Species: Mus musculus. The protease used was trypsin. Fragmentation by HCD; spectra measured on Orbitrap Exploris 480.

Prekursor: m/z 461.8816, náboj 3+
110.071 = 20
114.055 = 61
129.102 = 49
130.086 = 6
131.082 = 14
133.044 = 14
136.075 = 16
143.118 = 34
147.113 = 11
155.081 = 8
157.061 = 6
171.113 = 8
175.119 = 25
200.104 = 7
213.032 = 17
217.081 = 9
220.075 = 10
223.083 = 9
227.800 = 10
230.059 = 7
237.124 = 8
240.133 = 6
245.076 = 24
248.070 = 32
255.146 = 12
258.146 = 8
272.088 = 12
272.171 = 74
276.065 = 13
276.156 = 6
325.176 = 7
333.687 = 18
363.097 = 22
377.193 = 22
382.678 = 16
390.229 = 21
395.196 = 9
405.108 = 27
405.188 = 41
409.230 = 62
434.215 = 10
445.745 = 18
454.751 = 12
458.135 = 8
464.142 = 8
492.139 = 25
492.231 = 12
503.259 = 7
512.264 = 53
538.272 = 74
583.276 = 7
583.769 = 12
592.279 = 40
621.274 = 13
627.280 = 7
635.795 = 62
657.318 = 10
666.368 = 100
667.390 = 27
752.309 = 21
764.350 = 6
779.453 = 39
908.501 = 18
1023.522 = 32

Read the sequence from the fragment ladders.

With m/z 461.8816 and charge 3+, the precursor has a neutral mass of 1382.623 Da.

The y-ion series, read from the C-terminus, with a start of 19.018 (water plus a proton):
y1 175.119: +156.101 = R
y2 272.171: +97.052 = P
y3 409.230: +137.059 = H
y4 538.272: +129.042 = E
y5 666.368: +128.096 = K
y6 779.453: +113.085 = L/I
y7 908.501: +129.048 = E
y8 1023.522: +115.021 = D
Spacing between the final y ion and MH+: 360.11 = an unassigned stretch

From these steps alone: <360.11>DELKEHPR. Leu and Ile weigh the same, so both are written L.

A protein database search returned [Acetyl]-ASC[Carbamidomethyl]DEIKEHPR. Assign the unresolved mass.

Gap 360.11 -> [Acetyl]-ASC[Carbamidomethyl] (360.110)
Calculated mass 1382.625 Da; observed 1382.623 Da.

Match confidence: 99%
Peaks accounted for:
175.119 y1
272.171 y2
409.230 y3
538.272 y4
666.368 y5
333.687 y5^2
779.453 y6
390.229 y6^2
908.501 y7
454.751 y7^2
1023.522 y8
512.264 y8^2
592.279 y9^2
635.795 y10^2
114.055 b1
255.146 y2-17
325.176 y5-17^2
445.745 y7-18^2
503.259 y8-18^2
583.276 y9-18^2
583.769 y9-17^2
627.280 y10-17^2
458.135 b4-18
217.081 DE-28 internal
220.075 SC[Carbamidomethyl]-28 internal
230.059 SC[Carbamidomethyl]-18 internal
240.133 KE-18 internal
245.076 DE internal
248.070 SC[Carbamidomethyl] internal
258.146 KE internal
276.065 C[Carbamidomethyl]D internal
363.097 SC[Carbamidomethyl]D internal
405.108 C[Carbamidomethyl]DE internal
492.139 SC[Carbamidomethyl]DE internal
110.071 imm. H
133.044 imm. C(cam)